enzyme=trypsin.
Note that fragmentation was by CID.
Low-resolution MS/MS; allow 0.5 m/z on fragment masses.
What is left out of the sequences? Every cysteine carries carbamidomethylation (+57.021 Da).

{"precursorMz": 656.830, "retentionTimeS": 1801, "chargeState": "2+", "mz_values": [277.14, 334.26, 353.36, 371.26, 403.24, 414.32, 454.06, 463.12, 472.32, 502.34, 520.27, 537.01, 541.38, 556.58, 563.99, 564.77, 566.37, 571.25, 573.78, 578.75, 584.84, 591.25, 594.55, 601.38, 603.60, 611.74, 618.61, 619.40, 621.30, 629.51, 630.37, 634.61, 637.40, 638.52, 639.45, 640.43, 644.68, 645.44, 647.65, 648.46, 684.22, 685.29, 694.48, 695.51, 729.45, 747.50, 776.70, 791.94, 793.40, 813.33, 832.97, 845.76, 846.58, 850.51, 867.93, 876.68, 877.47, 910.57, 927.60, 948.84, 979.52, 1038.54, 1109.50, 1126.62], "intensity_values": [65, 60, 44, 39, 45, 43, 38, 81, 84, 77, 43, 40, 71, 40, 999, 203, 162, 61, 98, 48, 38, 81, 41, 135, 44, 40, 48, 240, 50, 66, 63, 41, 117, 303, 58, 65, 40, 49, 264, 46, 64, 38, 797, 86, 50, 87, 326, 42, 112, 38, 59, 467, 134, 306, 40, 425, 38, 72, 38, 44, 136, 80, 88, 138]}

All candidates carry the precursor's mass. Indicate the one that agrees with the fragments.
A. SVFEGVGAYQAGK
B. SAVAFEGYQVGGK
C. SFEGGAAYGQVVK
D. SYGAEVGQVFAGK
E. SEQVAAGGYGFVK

Result: A, SVFEGVGAYQAGK. Series b and y, matched ions: 17 for A, 1 for B, 0 for C, 5 for D and 0 for E.

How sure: confident, 99%
Fragment assignments:
- y4+, 403.24
- y5+, 566.37
- y6+, 637.40
- y7+, 694.48
- y8+, 793.40
- y9+, 850.51
- y10+, 979.52
- y11+, 1126.62
- y11++, 563.99
- b3+, 334.26
- b5+, 520.27
- b6+, 619.40
- b8+, 747.50
- b9+, 910.57
- b10+, 1038.54
- b11+, 1109.50
- b5-H2O+, 502.34
- b6-H2O+, 601.38
- b8-H2O+, 729.45
- prec-H2O++, 647.65
- y7+ isotope, 695.51